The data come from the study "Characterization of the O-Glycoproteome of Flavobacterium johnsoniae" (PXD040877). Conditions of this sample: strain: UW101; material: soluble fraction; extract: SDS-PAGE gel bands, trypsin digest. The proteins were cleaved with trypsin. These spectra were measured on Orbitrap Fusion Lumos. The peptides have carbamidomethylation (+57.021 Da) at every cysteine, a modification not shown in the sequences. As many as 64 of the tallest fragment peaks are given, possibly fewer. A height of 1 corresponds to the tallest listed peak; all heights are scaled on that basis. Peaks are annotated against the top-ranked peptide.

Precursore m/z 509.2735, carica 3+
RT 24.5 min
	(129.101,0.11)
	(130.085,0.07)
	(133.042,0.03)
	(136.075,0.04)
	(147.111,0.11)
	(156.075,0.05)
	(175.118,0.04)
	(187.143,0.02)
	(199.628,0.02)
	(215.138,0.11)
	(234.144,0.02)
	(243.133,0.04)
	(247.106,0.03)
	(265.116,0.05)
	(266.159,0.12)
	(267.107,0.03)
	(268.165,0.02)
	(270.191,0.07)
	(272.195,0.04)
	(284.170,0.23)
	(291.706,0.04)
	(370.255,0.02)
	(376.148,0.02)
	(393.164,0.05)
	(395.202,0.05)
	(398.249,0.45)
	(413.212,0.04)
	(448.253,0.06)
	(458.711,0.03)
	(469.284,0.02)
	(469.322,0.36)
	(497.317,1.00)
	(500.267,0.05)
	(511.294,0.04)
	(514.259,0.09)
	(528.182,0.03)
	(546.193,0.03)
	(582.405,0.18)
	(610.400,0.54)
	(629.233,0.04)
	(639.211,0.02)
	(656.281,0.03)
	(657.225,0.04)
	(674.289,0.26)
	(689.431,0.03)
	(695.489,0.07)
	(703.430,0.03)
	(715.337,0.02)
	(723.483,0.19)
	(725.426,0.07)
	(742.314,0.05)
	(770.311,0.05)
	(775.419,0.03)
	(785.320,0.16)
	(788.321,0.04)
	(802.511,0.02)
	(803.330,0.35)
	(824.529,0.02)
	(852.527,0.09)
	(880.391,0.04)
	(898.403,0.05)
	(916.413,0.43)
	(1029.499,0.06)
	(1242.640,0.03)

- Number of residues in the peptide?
  The peptide is 12 residues long.

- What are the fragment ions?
  147.111: y1
284.170: y2
413.212: y3
514.259: y4
674.289: y5
803.330: y6
916.413: y7
458.711: y7^2
1029.499: y8
270.191: b2
398.249: b3
199.628: b3^2
497.317: b4
610.400: b5
723.483: b6
852.527: b7
1242.640: b10
129.101: y1-18
130.085: y1-17
266.159: y2-18
395.202: y3-18
656.281: y5-18
785.320: y6-18
393.164: y6-18^2
898.403: y7-18
370.255: a3
469.322: a4
582.405: a5
695.489: a6
824.529: a7
215.138: int(LE-28)
243.133: int(LE)
267.107: int(EH)
528.182: int(CTEH)
133.042: immonium C(cam)

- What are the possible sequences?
  RIQVILECTEHK (0.99)